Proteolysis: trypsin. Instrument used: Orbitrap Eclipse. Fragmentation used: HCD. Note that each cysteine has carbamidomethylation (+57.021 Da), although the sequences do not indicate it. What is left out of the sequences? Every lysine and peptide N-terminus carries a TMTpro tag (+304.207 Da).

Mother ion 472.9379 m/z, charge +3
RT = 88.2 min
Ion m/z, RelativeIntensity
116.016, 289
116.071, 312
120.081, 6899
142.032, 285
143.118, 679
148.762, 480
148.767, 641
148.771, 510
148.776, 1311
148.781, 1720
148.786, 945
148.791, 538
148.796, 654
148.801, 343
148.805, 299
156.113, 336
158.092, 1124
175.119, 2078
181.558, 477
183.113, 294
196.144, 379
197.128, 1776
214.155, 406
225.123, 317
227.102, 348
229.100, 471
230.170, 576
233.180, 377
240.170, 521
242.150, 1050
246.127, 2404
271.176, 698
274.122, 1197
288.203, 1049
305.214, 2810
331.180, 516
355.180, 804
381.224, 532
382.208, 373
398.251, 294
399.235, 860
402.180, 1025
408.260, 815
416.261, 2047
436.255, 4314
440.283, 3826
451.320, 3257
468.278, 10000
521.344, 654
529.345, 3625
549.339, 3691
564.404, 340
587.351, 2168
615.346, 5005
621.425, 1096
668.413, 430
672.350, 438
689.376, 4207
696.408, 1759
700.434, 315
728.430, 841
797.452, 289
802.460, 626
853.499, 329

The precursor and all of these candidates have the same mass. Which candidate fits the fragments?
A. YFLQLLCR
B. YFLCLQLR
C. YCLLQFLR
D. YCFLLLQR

B, YFLCLQLR.

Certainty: high
Peaks accounted for: 120.081: imm F; 158.092: y1-NH3; 175.119: y1; 214.155: int. LQ-CO; 242.150: int. LQ; 246.127: int. LC-CO; 271.176: y2-NH3; 274.122: int. LC; 288.203: y2; 305.214: whole tag; 398.251: y3-H2O; 399.235: y3-NH3; 402.180: int. CLQ; 416.261: y3; 440.283: a1; 468.278: b1; 529.345: y4; 587.351: a2; 615.346: b2; 672.350: y5-NH3; 689.376: y5; 700.434: a3; 728.430: b3; 802.460: y6